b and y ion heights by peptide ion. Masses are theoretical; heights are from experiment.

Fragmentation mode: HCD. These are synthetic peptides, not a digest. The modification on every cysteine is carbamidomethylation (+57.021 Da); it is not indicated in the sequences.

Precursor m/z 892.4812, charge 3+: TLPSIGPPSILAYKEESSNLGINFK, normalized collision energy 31
[147.11, 44] = y1+
[215.14, 72] = b2+
[261.16, 12] = y4++
[294.18, 50] = y2+
[399.22, 12] = b4+
[408.22, 100] = y3+
[521.31, 16] = y4+
[578.33, 75] = y5+
[683.35, 16] = y12++
[691.41, 19] = y6+
[764.89, 9] = y13++
[805.46, 22] = y7+
[892.49, 88] = y8+
[979.52, 56] = y9+
[1005.53, 25] = y18++
[1054.06, 91] = y19++
[1082.57, 84] = y20++
[1108.56, 38] = y10+
[1139.11, 16] = y21++
[1182.63, 28] = y22++
[1237.61, 53] = y11+
[1365.70, 28] = y12+
[1528.76, 28] = y13+
[1599.80, 28] = y14+
[1712.89, 19] = y15+

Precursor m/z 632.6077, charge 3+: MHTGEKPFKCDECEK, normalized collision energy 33
[147.11, 13] = y1+
[269.11, 100] = b2+
[276.16, 6] = y2+
[370.15, 11] = b3+
[436.19, 12] = y3+
[484.69, 5] = y7++
[556.22, 4] = b5+
[565.23, 14] = y4+
[606.75, 13] = y9++
[670.80, 16] = y10++
[680.26, 7] = y5+
[763.83, 23] = y12++
[810.83, 4] = b13++
[814.36, 82] = y13++
[840.29, 24] = y6+
[882.89, 9] = y14++
[968.38, 15] = y7+
[1115.45, 5] = y8+
[1212.50, 42] = y9+
[1340.60, 5] = y10+

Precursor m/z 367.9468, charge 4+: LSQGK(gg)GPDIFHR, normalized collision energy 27
[156.59, 5] = y2++
[175.12, 23] = y1+
[201.12, 14] = b2+
[230.13, 13] = y3++
[262.14, 3] = y6+++
[286.67, 16] = y4++
[312.18, 46] = y2+
[329.18, 1] = b3+
[343.19, 4] = b6++
[344.18, 2] = y5++
[361.86, 6] = y8+++
[380.87, 2] = y9+++
[386.20, 2] = b4+
[391.71, 1] = b7++
[392.71, 20] = y6++
[421.22, 48] = y7++
[452.57, 2] = y11+++
[459.25, 100] = y3+
[542.29, 34] = y8++
[570.80, 23] = y9++
[572.33, 32] = y4+
[687.36, 27] = y5+
[784.41, 16] = y6+
[841.43, 42] = y7+
[897.44, 1] = b8+

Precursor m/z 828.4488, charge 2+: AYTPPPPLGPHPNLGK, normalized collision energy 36
[147.11, 8] = y1+
[204.13, 15] = y2+
[235.11, 34] = b2+
[317.22, 12] = y3+
[336.16, 10] = b3+
[431.26, 3] = y4+
[515.30, 27] = y10++
[528.31, 48] = y5+
[563.82, 100] = y11++
[612.35, 53] = y12++
[660.87, 34] = y13++
[762.43, 12] = y7+
[819.45, 24] = y8+
[932.53, 13] = y9+
[1029.58, 50] = y10+
[1126.64, 94] = y11+
[1223.69, 61] = y12+
[1320.74, 18] = y13+

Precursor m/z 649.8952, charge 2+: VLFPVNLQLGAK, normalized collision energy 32
[147.11, 6] = y1+
[213.16, 82] = b2+
[218.15, 2] = y2+
[275.17, 7] = y3+
[315.20, 8] = y6++
[360.23, 5] = b3+
[388.26, 11] = y4+
[470.28, 70] = y9++
[516.31, 9] = y5+
[543.82, 47] = y10++
[629.40, 9] = y6+
[743.44, 38] = y7+
[842.51, 23] = y8+
[939.56, 100] = y9+
[1086.63, 25] = y10+

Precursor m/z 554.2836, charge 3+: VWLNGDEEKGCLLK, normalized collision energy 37
[147.11, 100] = y1+
[187.14, 1] = y3++
[260.20, 56] = y2+
[286.15, 91] = b2+
[359.72, 3] = y6++
[373.28, 14] = y3+
[399.24, 2] = b3+
[424.24, 4] = y7++
[488.76, 7] = y8++
[533.31, 17] = y4+
[546.27, 12] = y9++
[574.78, 47] = y10++
[590.33, 92] = y5+
[631.81, 69] = y11++
[688.35, 38] = y12++
[718.43, 47] = y6+
[781.39, 6] = y13++
[847.47, 25] = y7+
[976.51, 22] = y8+
[1091.54, 13] = y9+
[1148.56, 41] = y10+
[1262.60, 28] = y11+
[1375.69, 4] = y12+